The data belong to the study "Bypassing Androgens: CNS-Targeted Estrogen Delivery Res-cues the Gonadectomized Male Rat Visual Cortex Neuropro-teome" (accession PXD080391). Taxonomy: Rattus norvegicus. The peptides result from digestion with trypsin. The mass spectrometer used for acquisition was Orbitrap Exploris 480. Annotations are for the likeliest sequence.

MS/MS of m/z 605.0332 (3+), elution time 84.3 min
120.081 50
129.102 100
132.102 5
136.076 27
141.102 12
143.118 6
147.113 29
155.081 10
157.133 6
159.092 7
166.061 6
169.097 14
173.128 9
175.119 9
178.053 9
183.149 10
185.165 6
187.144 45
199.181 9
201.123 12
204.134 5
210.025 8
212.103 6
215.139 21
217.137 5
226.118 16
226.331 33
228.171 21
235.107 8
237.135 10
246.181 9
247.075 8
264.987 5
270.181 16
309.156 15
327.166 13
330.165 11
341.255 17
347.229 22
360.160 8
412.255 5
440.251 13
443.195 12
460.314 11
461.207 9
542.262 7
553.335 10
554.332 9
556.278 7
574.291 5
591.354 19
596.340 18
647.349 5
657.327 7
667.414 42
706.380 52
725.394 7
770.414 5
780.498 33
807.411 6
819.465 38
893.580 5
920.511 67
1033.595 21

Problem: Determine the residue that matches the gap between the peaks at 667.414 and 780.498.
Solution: The step is 113.084; leucine or isoleucine (L/I) has residue mass 113.084 and matches it.

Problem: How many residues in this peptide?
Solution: Length: 17 residues.

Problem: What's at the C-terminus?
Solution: Lysine, i.e. K.

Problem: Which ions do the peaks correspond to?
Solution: 147.113 -> y1 +K; 246.181 -> y2 +V; 347.229 -> y3 +T; 460.314 -> y4 +L; 591.354 -> y5 +M; 706.380 -> y6 +D; 819.465 -> y7 +L; 920.511 -> y8 +T; 1033.595 -> y9 +L; 228.171 -> b2 +VK; 341.255 -> b3 +I; 667.414 -> b7; 780.498 -> b8 +I; 893.580 -> b9 +L; 129.102 -> y1-H2O; 226.118 -> int PAG; 327.166 -> int PAGT; 330.165 -> int TLD; 360.160 -> int LDM; 440.251 -> int PAGTI; 461.207 -> int TLDM; 553.335 -> int PAGTIL

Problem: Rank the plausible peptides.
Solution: VKIPAGTILTLDMLTVK (confidence 99%)

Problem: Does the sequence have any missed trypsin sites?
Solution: 1: after K2.